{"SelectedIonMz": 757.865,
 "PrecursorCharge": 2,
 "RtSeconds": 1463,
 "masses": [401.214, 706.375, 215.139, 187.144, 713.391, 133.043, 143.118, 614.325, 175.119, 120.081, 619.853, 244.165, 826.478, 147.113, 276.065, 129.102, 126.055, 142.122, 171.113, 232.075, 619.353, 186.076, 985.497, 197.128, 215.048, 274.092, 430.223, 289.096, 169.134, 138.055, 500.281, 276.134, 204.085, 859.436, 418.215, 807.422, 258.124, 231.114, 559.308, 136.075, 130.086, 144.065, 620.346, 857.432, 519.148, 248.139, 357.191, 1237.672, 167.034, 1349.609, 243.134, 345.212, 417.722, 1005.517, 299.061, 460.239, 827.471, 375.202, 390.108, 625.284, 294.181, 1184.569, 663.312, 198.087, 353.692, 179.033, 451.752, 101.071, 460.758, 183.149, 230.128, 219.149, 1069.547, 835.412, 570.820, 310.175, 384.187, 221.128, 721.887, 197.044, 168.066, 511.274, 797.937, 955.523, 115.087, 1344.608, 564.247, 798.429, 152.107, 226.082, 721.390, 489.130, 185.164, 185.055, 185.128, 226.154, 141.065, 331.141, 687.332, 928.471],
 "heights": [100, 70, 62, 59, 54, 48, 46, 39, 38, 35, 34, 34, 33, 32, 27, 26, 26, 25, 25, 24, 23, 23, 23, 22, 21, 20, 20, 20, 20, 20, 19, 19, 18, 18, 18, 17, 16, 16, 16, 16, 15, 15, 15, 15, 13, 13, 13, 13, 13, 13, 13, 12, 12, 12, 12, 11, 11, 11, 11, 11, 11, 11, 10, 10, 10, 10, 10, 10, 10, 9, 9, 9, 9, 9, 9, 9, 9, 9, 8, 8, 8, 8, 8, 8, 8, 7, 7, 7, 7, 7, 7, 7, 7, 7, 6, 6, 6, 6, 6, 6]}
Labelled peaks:
* 175.119 = y1
* 401.214 = y3
* 500.281 = y4
* 614.325 = y5
* 713.391 = y6
* 826.478 = y7
* 955.523 = y8
* 1344.608 = y11
* 171.113 = b2
* 331.141 = b3
* 384.187 = y3-17
* 143.118 = a2
* 390.108 = int C[Carbamidomethyl]DN
* 519.148 = int C[Carbamidomethyl]DNE
* 133.043 = imm(C(cam))
Rank 1: AVC[Carbamidomethyl]DNEIVNVPER (confidence 0.99)
Mods: carbamidomethylation on C3
Chemical formula: C62H103N19O23S
Order taken from the database: A1-V2, D4-N5, P11-E12

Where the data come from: Origin (species): Salmo salar. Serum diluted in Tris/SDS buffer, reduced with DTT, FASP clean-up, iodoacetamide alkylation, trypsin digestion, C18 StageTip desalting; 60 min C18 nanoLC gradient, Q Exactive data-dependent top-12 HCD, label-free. Conditions of this sample: material: blood serum. Digest: trypsin. The spectra come from Q Exactive, and fragmentation was by HCD.